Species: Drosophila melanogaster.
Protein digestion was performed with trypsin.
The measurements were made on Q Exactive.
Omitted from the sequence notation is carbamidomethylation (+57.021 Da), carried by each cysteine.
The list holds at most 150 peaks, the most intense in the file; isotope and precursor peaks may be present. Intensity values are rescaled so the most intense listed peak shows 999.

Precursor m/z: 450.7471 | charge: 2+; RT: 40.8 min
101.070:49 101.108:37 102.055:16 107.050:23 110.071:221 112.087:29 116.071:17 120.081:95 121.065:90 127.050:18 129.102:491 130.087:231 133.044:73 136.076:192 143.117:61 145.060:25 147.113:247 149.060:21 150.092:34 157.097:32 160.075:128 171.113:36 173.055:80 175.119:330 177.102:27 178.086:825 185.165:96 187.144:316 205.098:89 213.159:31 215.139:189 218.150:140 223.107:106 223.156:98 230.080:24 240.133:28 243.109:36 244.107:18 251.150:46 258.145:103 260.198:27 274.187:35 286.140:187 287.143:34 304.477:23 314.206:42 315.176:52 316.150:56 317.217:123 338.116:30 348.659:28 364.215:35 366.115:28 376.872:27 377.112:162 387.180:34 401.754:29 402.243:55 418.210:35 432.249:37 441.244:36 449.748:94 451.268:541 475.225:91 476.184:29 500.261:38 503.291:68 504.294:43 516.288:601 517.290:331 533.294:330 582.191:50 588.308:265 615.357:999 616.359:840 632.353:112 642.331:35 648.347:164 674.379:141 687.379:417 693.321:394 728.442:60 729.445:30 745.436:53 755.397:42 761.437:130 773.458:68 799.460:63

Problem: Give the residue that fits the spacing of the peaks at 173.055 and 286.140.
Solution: Subtraction gives 113.085, which matches the residue mass of leucine or isoleucine (L/I) (113.084).

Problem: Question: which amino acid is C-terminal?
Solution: The residue is arginine (R).

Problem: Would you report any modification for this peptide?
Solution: No, nothing to report.

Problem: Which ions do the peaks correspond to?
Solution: y1 at 175.119; y2 at 274.187; y3 at 402.243; y4 at 516.288; y5 at 615.357; y6 at 728.442; b2 at 173.055; b3 at 286.140; a2 at 145.060; a3 at 258.145; internal VNQV at 441.244; imm. Q at 101.070; imm. R-NH3 at 112.087; b3 iso1 at 287.143; y4 iso1 at 517.290; y6 iso1 at 729.445

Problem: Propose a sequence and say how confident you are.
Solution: DGIVNQVR (confidence 99%)

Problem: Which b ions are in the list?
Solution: b2 and b3.